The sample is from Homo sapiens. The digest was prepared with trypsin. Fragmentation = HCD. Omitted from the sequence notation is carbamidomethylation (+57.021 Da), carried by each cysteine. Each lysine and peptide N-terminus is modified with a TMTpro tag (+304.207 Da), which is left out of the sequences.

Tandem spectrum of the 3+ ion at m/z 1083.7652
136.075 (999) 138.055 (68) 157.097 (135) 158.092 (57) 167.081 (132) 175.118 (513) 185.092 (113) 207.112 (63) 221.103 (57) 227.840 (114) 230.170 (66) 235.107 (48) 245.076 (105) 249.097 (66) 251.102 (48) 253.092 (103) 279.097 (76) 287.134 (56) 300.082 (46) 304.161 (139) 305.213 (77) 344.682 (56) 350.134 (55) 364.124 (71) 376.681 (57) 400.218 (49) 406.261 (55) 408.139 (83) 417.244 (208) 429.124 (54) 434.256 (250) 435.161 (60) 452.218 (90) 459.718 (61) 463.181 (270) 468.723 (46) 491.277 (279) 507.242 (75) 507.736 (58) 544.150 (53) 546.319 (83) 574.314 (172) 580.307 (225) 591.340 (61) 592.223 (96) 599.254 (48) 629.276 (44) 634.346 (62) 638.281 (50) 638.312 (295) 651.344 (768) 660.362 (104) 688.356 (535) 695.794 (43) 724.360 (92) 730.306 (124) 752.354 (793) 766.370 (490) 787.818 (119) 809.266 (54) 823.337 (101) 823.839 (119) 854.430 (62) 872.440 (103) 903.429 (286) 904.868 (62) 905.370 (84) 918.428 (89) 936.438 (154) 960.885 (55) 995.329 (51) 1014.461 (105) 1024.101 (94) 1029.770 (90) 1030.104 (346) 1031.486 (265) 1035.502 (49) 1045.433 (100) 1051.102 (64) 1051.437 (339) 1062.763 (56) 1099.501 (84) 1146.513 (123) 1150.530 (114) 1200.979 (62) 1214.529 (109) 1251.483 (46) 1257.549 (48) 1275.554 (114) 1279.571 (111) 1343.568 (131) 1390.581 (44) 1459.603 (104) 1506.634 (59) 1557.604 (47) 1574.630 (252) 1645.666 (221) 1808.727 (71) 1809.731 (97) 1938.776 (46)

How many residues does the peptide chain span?
Number of residues: 24.

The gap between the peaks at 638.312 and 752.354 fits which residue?
The distance between the peaks is 114.042, which fits the residue mass of asparagine (N), 114.043.

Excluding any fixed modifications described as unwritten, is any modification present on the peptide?
Yes, record oxidation on M3 and phosphorylation on S13.

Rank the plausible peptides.
  EGM(ox)NPSYDEYADS(ph)DEDQHDAYLER, probability 0.99

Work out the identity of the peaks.
175.118 = y1 +R, 304.161 = y2 +E, 417.244 = y3 +L, 580.307 = y4 +Y, 651.344 = y5 +A, 766.370 = y6 +D, 903.429 = y7 +H, 452.218 = y7²⁺, 1031.486 = y8 +Q, 1146.513 = y9 +D, 1275.554 = y10 +E, 638.281 = y10²⁺, 1390.581 = y11 +D, 695.794 = y11²⁺, 434.256 = b1 +E, 491.277 = b2 +G, 638.312 = b3 +M(ox), 752.354 = b4 +N, 936.438 = b6 +PS, 1099.501 = b7 +Y, 1214.529 = b8 +D, 1343.568 = b9 +E, 1506.634 = b10 +Y, 158.092 = y1-NH3, 287.134 = y2-NH3, 400.218 = y3-NH3, 1014.461 = y8-NH3, 507.242 = y8-H2O²⁺, 507.736 = y8-NH3²⁺, 1257.549 = y10-H2O, 629.276 = y10-H2O²⁺, 1459.603 = y12-H3PO4, 730.306 = y12-H3PO4²⁺, 1574.630 = y13-H3PO4, 787.818 = y13-H3PO4²⁺, 1645.666 = y14-H3PO4, 823.337 = y14-H3PO4²⁺, 1808.727 = y15-H3PO4, 904.868 = y15-H3PO4²⁺, 574.314 = b3-CH4SO, 688.356 = b4-CH4SO, 872.440 = b6-CH4SO, 918.428 = b6-H2O, 1035.502 = b7-CH4SO, 1150.530 = b8-CH4SO, 1279.571 = b9-CH4SO, 406.261 = a1, 724.360 = a4, 1051.102 = prec-H3PO4³⁺, 157.097 = internal PS-CO, 167.081 = internal PS-H2O, 185.092 = internal PS, 207.112 = internal YA-CO, 235.107 = internal YA, 245.076 = internal DE, 251.102 = internal SY, 253.092 = internal HD, 279.097 = internal YD, 350.134 = internal YAD, 408.139 = internal YDE, 463.181 = internal PSYD, 592.223 = internal PSYDE, 136.075 = imm(Y), 305.213 = tag ion, 823.839 = y14-H3PO4²⁺ iso1, 905.370 = y15-H3PO4²⁺ iso1, 1809.731 = y15-H3PO4 iso1

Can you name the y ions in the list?
y1, y2, y3, y4, y5, y6, y7, y8, y9, y10 and y11.

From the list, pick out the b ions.
b1, b2, b3, b4, b6, b7, b8, b9 and b10.